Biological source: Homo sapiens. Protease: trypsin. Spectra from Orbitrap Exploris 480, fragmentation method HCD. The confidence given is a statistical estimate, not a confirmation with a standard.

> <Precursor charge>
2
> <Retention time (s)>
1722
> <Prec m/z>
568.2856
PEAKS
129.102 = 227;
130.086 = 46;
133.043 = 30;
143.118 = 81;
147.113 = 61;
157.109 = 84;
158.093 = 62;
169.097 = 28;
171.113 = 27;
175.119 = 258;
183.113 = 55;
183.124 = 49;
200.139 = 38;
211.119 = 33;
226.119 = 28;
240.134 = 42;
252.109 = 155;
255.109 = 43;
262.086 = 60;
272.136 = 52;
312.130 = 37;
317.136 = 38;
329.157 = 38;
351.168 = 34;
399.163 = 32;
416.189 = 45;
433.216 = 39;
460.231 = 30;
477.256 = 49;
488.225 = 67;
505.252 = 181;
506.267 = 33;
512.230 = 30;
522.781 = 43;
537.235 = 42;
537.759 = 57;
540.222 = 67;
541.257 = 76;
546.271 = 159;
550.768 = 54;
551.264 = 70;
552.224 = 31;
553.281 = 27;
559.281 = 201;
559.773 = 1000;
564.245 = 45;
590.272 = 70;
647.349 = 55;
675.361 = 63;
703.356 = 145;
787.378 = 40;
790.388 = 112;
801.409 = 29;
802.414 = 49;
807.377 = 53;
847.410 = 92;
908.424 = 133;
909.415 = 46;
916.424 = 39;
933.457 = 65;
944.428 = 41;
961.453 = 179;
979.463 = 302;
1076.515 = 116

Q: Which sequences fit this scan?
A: RATC[Carbamidomethyl]TLSGNR
Est. probability: 0.99

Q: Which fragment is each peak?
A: 133.04 immonium C(cam) | 157.11 y1-H2O+ | 158.09 y1-NH3+ | 175.12 y1+ | 211.12 b2-NH3+ | 262.09 TC[Carbamidomethyl] internal | 272.14 y2-NH3+ | 329.16 y3-NH3+ | 416.19 y4-NH3+ | 433.22 y4+ | 559.28 precursor-H2O++ | 559.77 precursor-NH3++ | 590.27 b5+ | 647.35 y6+ | 675.36 a6+ | 703.36 b6+ | 790.39 b7+ | 807.38 y7+ | 847.41 b8+ | 908.42 y8+ | 933.46 a9+ | 944.43 b9-NH3+ | 961.45 b9+ | 979.46 y9+

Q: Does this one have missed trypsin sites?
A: Yes; the enzyme missed 1, after R1.

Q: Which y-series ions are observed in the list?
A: y1, y4, y6, y7, y8 and y9.

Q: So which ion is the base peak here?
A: The ion precursor-NH3++ accounts for m/z 559.773: the whole peptide after loss of ammonia.